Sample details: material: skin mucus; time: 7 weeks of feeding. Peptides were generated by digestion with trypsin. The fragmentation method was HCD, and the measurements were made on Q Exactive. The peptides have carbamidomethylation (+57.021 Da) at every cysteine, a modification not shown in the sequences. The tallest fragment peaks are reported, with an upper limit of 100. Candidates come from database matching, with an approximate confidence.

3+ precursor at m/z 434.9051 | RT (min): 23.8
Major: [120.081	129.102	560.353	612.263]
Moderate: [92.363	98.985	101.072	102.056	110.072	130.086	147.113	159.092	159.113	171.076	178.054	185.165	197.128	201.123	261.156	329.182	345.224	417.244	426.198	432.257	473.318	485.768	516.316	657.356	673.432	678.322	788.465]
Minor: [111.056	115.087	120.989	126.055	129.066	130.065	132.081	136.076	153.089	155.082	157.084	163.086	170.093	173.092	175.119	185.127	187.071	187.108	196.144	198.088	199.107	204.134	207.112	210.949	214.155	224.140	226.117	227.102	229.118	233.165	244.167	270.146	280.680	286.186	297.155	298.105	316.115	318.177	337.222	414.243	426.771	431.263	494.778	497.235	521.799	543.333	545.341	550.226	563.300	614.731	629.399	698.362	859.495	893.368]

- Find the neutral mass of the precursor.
  With 1.00728 as the proton mass, (m/z − 1.00728) × 3 = 1301.693 Da.

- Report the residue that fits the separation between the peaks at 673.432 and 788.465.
  The gap comes to 115.033. The residue that fits is aspartate (D), residue mass 115.027.

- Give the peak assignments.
  147.11 [y(1) +K] | 473.32 [y(4) +GLR] | 560.35 [y(5) +S] | 280.68 [y(5)++] | 673.43 [y(6) +I] | 337.22 [y(6)++] | 788.47 [y(7) +D] | 859.50 [y(8) +A] | 494.78 [y(9)++ +E] | 129.10 [y(1)-H2O] | 130.09 [y(1)-NH3] | 286.19 [y(2)-NH3] | 485.77 [y(9)-H2O++] | 198.09 [b(2)-H2O] | 297.16 [b(3)-H2O] | 426.20 [b(4)-H2O] | 497.24 [b(5)-H2O] | 612.26 [b(6)-H2O] | 101.07 [a(1)] | 298.11 [int. EAD-H2O] | 316.12 [int. EAD] | 102.06 [E immonium]

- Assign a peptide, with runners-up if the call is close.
  QSVEADISGLRK, 0.99

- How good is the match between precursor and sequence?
  The deviation from the calculated m/z of 434.9053 is -0.4 ppm.

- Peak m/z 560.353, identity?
  That peak, m/z 560.353, is y(5): the last 5 residues (SGLRK), charge 1+.